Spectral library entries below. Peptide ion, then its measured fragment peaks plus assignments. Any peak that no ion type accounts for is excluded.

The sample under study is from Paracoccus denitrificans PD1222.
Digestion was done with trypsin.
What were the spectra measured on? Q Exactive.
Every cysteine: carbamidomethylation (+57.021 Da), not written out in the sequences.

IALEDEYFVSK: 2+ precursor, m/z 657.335
102.06	4	immonium E
120.08	6	immonium F
129.10	9	y1-H2O+
130.09	3	y1-NH3+
136.08	5	immonium Y
147.11	7	y1+
157.13	83	a2+
185.13	100	b2+
215.14	20	int(LE-CO)
216.13	4	y2-H2O+
234.15	26	y2+
243.13	17	int(LE)
245.08	4	int(ED)
293.11	3	int(EY)
298.21	10	b3+
314.17	4	int(ALE)
333.21	17	y3+
358.16	6	int(LED)
374.12	3	int(EDE)
408.14	11	int(DEY)
440.18	3	int(EYF)
480.28	17	y4+
537.19	4	int(EDEY)
555.21	7	int(DEYF)
643.35	10	y5+
772.39	10	y6+
887.41	34	y7+
998.44	6	y8-H2O+
1016.46	32	y8+
1129.54	27	y9+
1200.58	17	y10+
Estimated probability: 99%

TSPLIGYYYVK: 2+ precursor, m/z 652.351
129.10	18	y1-H2O+
130.09	10	y1-NH3+
136.08	22	immonium Y
147.11	20	y1+
161.09	37	a2+
183.15	100	int(PL-CO)
189.09	19	b2+
199.18	6	int(LI-CO)
211.14	81	int(PL)
227.18	6	int(LI)
246.18	14	y2+
268.13	10	b3-H2O+
286.14	4	b3+
298.18	5	int(SPL)
324.23	11	int(PLI)
327.13	5	int(YY)
371.23	3	a4+
384.16	16	int(GYY)
399.22	10	b4+
409.25	14	y3+
547.22	9	int(GYYY)
558.31	21	y9++
572.31	8	y4+
735.37	5	y5+
792.39	55	y6+
905.48	61	y7+
1018.57	21	y8+
1115.62	16	y9+
Estimated probability: 99%

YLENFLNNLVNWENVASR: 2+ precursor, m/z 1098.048
175.12	15	y1+
234.12	6	int(NF-CO)
244.09	13	int(EN)
249.16	41	a2+
262.12	9	int(NF)
262.15	24	y2+
277.15	31	b2+
333.19	52	y3+
357.18	9	int(LEN)
373.15	8	int(ENF-H2O)
375.20	10	int(NFL)
391.16	13	int(ENF)
406.20	12	b3+
432.26	14	y4+
503.21	6	b4-NH3+
504.25	9	int(LENF)
520.24	11	b4+
546.30	37	y5+
639.31	11	a5+
650.28	11	b5-NH3+
667.31	21	b5+
675.34	33	y6+
780.39	6	b6+
861.42	36	y7+
958.44	10	y8-NH3+
975.46	100	y8+
991.45	10	b8-NH3+
1074.53	73	y9+
1104.54	8	b9-NH3+
1121.56	7	b9+
1187.61	32	y10+
1301.66	38	y11+
1398.68	12	y12-NH3+
1415.70	69	y12+
1511.76	7	y13-NH3+
1528.79	45	y13+
1675.86	15	y14+
1789.90	9	y15+
Estimated probability: 99%